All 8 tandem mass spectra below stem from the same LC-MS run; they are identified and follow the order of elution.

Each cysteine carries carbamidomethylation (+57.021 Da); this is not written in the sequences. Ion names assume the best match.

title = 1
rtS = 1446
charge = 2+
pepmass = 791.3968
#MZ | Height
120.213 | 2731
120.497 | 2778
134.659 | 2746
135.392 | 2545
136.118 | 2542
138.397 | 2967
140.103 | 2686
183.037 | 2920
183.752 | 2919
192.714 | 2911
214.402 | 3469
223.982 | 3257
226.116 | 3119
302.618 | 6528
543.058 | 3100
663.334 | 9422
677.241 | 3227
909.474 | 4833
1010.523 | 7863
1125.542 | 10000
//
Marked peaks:
mz,ion
1125.542,y11
663.334,y7
1010.523,y10
909.474,y9
Leading candidate: VDNKDTFVGSTVSGR - 0.90
Observed mass: 1580.779 Da

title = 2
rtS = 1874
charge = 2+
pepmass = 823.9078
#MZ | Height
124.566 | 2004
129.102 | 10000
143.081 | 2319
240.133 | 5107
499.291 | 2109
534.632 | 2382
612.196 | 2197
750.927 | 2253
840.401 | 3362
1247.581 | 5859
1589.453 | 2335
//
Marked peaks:
mz,ion
129.102,y1-H2O
1247.581,y11
840.401,y8
143.081,b2
499.291,y5
Leading candidate: AAEKPYFPDEPSAPK - 0.90
Observed mass: 1645.801 Da

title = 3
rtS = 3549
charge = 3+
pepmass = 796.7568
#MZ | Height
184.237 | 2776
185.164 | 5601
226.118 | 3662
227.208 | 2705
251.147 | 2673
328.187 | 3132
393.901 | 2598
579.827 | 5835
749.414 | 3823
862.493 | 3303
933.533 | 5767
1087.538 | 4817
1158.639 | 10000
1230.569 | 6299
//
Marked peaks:
mz,ion
1158.639,y10
579.827,y10(2+)
933.533,y8
749.414,y6
226.118,internal PQ
862.493,y7
251.147,b2
Leading candidate: HIKETTGYSVNPQALFDIQVK - 0.90
Observed mass: 2387.249 Da

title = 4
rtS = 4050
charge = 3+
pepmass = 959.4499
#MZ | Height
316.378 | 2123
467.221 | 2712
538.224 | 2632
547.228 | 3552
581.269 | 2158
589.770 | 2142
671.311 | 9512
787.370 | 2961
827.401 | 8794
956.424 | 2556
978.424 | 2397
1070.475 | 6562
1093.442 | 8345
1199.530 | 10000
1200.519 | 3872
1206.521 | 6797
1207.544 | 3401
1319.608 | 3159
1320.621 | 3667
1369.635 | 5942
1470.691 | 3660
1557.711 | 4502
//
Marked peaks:
mz,ion
1199.530,y10
671.311,y5
827.401,y7
1093.442,b11
1206.521,b12
1070.475,y9
1369.635,y12
1557.711,y14
1320.621,b13 iso1
1470.691,y13
547.228,b11(2+)
1319.608,b13
467.221,y3
538.224,b11-H2O(2+)
978.424,b10
Leading candidate: FGSGRAEASDDLLSTGIENEGVGFYER - 0.90
Observed mass: 2875.328 Da

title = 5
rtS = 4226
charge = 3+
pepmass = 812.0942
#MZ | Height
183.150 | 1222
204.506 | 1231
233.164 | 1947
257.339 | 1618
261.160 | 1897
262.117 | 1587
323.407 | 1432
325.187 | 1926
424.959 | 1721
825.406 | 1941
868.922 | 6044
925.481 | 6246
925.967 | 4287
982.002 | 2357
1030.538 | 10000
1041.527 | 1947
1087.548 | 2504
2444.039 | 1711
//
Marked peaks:
mz,ion
1030.538,y18(2+)
925.481,y16(2+)
868.922,y15(2+)
1087.548,y19(2+)
982.002,y17(2+)
233.164,a2
825.406,y14(2+)
261.160,b2
262.117,internal FN
Leading candidate: IFNPLLSSNQDRPYTLSEALR - 0.90
Observed mass: 2433.261 Da

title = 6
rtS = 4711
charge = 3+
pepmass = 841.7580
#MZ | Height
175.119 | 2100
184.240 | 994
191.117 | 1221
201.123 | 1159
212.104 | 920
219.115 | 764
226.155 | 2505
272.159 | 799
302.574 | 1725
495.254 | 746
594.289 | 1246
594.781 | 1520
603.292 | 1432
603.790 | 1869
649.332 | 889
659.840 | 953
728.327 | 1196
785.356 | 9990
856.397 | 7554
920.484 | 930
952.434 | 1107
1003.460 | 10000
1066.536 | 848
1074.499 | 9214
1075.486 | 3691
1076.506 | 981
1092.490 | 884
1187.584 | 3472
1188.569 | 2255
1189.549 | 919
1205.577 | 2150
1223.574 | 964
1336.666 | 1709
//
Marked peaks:
mz,ion
1003.460,y8
785.356,y6
1074.499,y9
856.397,y7
1187.584,y10
226.155,internal PK
1205.577,b12-H2O
175.119,y1
603.790,b12-NH3(2+)
1336.666,b13
603.292,b12-H2O(2+)
594.289,y10(2+)
728.327,y5
201.123,internal SL
1223.574,b12
659.840,b13-H2O(2+)
920.484,b9
212.104,internal PN
649.332,internal PKPDPN
272.159,b3
495.254,b10-H2O(2+)
Leading candidate: GLTPKPDPNSESLLAFAGNFYER - 0.90
Observed mass: 2522.252 Da

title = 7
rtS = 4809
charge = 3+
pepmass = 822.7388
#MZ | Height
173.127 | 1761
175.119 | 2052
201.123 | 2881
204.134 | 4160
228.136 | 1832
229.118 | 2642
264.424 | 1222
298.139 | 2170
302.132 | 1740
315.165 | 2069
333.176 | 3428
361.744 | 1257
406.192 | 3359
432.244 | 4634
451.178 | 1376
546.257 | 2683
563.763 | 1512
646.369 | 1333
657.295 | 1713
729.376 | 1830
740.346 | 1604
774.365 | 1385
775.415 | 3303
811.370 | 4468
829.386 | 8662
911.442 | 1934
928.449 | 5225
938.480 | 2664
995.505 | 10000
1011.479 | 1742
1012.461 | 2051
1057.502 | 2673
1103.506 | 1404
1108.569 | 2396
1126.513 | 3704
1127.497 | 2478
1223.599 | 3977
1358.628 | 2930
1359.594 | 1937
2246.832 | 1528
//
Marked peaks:
mz,ion
995.505,y9
829.386,b9
928.449,b10
432.244,y4
811.370,b9-H2O
204.134,y2
1223.599,y11
1126.513,b12-H2O
333.176,y3
775.415,y7
1358.628,b14
201.123,internal VE-CO
1057.502,b11
938.480,y8
229.118,internal VE
1108.569,y10
315.165,y3-H2O
1012.461,y19-NH3(2+)
302.132,internal SVD
657.295,b7
740.346,b8-H2O
451.178,internal GYET
646.369,y6
Leading candidate: TPVGACATAVESVDIGYETIVEGK - 0.98
Observed mass: 2465.195 Da

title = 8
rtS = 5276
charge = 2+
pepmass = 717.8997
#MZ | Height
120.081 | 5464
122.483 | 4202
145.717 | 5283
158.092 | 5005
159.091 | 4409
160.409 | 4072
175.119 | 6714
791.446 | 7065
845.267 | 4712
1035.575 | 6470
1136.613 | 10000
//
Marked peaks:
mz,ion
1136.613,y9
791.446,y6
175.119,y1
1035.575,y8
120.081,Imm-F
158.092,a2
159.091,Imm-W
Leading candidate: NALTMLFWIGLR - 0.90
Observed mass: 1433.785 Da

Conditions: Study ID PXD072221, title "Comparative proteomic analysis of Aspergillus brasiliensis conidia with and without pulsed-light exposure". The origin of the sample is Aspergillus brasiliensis CBS 101740. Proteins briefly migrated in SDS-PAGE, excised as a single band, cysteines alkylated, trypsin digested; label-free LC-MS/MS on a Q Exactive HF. Experimental condition: strain: CBS 101740; material: conidia; treatment: untreated control; dose: 0 J/cm2. Protein cleavage by trypsin. Mass spectrometer used: Q Exactive HF.